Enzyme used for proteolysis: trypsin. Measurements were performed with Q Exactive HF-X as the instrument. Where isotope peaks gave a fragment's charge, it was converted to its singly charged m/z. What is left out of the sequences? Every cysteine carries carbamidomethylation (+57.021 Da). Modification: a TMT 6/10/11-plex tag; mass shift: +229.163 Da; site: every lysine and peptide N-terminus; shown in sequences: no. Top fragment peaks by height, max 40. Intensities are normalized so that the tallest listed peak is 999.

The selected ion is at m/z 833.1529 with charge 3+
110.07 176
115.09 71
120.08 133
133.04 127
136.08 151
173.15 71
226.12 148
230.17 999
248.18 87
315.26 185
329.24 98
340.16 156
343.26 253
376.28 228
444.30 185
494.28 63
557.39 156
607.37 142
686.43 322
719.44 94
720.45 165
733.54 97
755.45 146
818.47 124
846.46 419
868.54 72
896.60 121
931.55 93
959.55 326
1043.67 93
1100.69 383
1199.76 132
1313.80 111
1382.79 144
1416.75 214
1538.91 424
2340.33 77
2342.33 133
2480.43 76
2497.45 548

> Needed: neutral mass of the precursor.
It comes to 2496.437 Da, via (m/z − 1.00728) × 3.

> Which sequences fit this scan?
  ITLECLPQNVGFYKK (very strong, 99%)

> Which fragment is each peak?
230.17 = cleaved tag, 2497.45 = p, 1538.91 = y9, 846.46 = b5, 1100.69 = y5, 959.55 = b6, 686.43 = b4, 343.26 = b1, 376.28 = y1, 315.26 = a1, 444.30 = b2, 557.39 = b3, 340.16 = internal-PQN, 136.08 = imm(Y), 226.12 = internal-PQ, 120.08 = imm(F), 1199.76 = y6, 133.04 = imm(C(cam)), 818.47 = a5, 896.60 = y3, 1313.80 = y7, 733.54 = y2, 931.55 = a6, 1043.67 = y4

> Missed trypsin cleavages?
1 missed, following K14.

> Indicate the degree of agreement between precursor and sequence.
The expected m/z is 833.1534, making the error -0.6 ppm.

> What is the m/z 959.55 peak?
Peak at m/z 959.55, assigned b6: the first 6 residues (ITLECL), charge 1+.

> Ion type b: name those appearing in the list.
b1, b2, b3, b4, b5 and b6.